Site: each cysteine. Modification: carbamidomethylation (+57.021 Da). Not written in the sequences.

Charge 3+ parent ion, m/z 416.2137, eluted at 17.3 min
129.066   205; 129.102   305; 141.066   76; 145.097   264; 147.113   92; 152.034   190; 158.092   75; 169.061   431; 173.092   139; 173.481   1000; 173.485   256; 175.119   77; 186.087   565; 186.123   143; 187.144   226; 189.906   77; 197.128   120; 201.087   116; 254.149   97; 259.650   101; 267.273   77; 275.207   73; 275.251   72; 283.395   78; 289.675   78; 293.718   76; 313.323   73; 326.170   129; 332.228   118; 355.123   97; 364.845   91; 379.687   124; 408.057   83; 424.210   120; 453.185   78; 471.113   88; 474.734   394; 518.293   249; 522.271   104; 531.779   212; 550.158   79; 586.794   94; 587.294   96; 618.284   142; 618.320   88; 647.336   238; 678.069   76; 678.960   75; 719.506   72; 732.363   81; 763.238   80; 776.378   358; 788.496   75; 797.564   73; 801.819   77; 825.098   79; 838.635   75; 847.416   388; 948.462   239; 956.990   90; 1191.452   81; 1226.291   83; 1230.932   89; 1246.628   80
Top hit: GQLTAEEGEGKK [very strong, 99%]
PTMs: none | Formula: C51H87N15O21 | Monoisotopic mass: 1245.6201 Da | Precursor mass error: -0.7 ppm | Bond coverage: 9 of 11 | Protein match: Nucleolar protein 56 (CHLRE_12g525200v5, A0A2K3D4E7) | Position in protein: 432-443 | Protein's organism: Chlamydomonas reinhardtii | Measured neutral mass: 1245.619 Da
Fragment ions: 186.087 is b2 | 169.061 is b2-NH3 | 474.734 is y9^2 | 847.416 is y8 | 776.378 is y7 | 129.102 is y1-H2O | 518.293 is y5 | 948.462 is y9 | 647.336 is y6 | 379.687 is y7-H2O^2 | 424.210 is y8^2 | 332.228 is y3 | 522.271 is y10-H2O^2 | 259.650 is y5^2 | 587.294 is y11-NH3^2 iso1 | 586.794 is y11-NH3^2 | 147.113 is y1 | 1246.628 is precursor | 158.092 is a2 | 275.207 is y2

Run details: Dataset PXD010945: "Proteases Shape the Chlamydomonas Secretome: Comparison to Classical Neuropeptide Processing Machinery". Sample from Chlamydomonas reinhardtii. Recorded for this sample: material: soluble secretome of mating gametes; extract: SDS-PAGE gel slice, tryptic digest. The digest was prepared with trypsin. How were the spectra acquired? On Orbitrap Fusion, using HCD.